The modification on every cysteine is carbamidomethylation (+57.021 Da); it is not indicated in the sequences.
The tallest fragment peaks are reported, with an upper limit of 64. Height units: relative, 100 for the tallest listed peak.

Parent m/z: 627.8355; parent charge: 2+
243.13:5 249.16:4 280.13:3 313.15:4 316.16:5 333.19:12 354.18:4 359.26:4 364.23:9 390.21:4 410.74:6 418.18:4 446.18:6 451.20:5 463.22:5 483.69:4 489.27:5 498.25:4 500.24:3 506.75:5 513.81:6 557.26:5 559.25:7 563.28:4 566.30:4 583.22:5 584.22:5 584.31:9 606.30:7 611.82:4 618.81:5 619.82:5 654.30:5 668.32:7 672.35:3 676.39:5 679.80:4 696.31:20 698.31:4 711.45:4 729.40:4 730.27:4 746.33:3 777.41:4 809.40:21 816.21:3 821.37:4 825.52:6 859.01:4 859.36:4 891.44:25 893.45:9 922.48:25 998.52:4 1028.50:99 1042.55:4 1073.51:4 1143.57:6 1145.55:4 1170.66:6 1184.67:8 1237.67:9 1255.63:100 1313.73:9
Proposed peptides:
#1 LIHDGCLLWK (99%)
Share of listed intensity explained: 37% | Cleavages seen: 5 of 9 | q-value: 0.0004 | Observed mass: 1253.656 Da
Ion assignments: 333.19: y2 | 364.23: b3 | 668.32: a6 | 696.31: b6 | 809.40: b7 | 891.44: y7 | 922.48: b8 | 1028.50: y8

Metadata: Source organism: Homo sapiens. The protease used was trypsin. Which instrument? timsTOF Pro. Fragment peaks have been charge-reduced to 1+ wherever their charge could be determined.